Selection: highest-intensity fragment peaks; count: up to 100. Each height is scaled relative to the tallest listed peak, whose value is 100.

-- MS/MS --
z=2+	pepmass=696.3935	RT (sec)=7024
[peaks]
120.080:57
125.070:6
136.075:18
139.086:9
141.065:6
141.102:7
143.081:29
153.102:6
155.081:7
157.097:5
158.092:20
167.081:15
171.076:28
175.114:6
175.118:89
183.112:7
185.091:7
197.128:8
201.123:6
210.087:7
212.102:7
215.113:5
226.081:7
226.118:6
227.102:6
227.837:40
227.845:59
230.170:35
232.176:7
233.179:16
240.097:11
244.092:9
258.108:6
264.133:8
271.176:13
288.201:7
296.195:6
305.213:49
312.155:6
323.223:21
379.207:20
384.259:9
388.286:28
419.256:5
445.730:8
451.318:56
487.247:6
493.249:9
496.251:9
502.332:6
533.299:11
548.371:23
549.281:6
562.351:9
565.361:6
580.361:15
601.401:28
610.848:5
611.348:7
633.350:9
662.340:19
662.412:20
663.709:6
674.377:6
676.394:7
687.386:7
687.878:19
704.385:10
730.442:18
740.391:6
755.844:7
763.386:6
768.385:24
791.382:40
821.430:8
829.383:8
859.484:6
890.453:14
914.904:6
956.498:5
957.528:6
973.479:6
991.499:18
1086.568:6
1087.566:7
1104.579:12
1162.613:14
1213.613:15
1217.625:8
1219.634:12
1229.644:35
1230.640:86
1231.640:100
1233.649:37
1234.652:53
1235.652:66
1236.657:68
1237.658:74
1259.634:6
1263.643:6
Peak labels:
175.12: y1
288.20: y2
502.33: y4
601.40: y5
730.44: y6
859.48: y7
419.26: b1
533.30: b2
662.34: b3
791.38: b4
890.45: b5
991.50: b6
1104.58: b7
158.09: y1-NH3
271.18: y2-NH3
384.26: y3-NH3
956.50: y8-NH3
973.48: b6-H2O
1086.57: b7-H2O
1087.57: b7-NH3
763.39: a4
687.39: precursor-H2O²⁺
687.88: precursor-NH3²⁺
305.21: intact tag
Putative peptide: (+304.21)-NNEEVTLIR
Certainty: confident, 99%
Alternatives: none in contention
Modified residues: a TMTpro tag on the N-terminus
Elemental formula: C53[13C]7H103N15[15N]2O20
Monoisotopic mass: 1390.7741 Da
Precursor mass error: -1.2 ppm
Share of listed intensity explained: 23%
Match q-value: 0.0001
Protein match: E3 ubiquitin-protein ligase HERC2 (HERC2, O95714)
Organism: Homo sapiens
Residues whose order the peaks leave open: none

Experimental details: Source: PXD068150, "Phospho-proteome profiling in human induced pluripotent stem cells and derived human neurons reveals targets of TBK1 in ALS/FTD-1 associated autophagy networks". The specimen is from Homo sapiens. Conditions of this sample: method: TMTpro 18-plex, Orbitrap HCD MS2. Protein digestion was performed with trypsin. The technique used to fragment the peptides was HCD.